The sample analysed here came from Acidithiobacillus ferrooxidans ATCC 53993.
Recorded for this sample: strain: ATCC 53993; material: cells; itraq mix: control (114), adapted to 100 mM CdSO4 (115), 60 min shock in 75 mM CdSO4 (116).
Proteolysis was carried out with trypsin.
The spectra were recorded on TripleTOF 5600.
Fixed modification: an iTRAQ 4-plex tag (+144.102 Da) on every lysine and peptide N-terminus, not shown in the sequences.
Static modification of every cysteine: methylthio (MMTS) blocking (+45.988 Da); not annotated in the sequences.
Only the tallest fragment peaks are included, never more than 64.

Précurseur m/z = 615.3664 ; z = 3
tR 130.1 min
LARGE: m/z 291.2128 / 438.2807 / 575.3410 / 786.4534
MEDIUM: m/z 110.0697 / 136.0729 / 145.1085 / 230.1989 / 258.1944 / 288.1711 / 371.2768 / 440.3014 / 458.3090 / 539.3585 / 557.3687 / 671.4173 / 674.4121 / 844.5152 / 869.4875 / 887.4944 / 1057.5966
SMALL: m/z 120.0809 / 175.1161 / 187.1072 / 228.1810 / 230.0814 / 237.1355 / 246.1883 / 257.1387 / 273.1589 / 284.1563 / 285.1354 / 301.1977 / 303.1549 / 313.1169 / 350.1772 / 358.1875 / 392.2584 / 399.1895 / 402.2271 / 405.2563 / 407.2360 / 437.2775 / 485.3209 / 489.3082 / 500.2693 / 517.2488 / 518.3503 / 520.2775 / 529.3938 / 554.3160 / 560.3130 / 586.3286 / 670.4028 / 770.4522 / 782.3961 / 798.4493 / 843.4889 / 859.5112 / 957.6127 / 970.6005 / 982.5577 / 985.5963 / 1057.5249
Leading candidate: ILSVNDTIGLVHFK
Confidence: 99%
Calculated mass: 1843.0811 Da; Mass error: -2.0 ppm; Bonds covered: 13 of 13; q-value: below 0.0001; Protein match: Oxidoreductase (DN052_11910, A0A2W1K3B2); Location: 5-18; Stretches of unproven order: none
Peak annotations: 110.07 immonium H, 120.08 immonium F, 145.11 intact tag, 187.11 SV internal, 230.20 a1, 237.14 VH internal, 257.14 HF-CO internal, 258.19 b1, 285.14 HF internal, 288.17 y3^2+, 291.21 y1, 371.28 b2, 407.24 GLVH internal, 438.28 y2, 440.30 b3-H2O, 458.31 b3, 539.36 b4-H2O, 557.37 b4, 575.34 y3, 671.42 b5, 674.41 y4, 786.45 b6, 844.52 y6, 869.49 b7-H2O, 887.49 b7, 957.61 y7, 982.56 b8-H2O, 1057.60 b9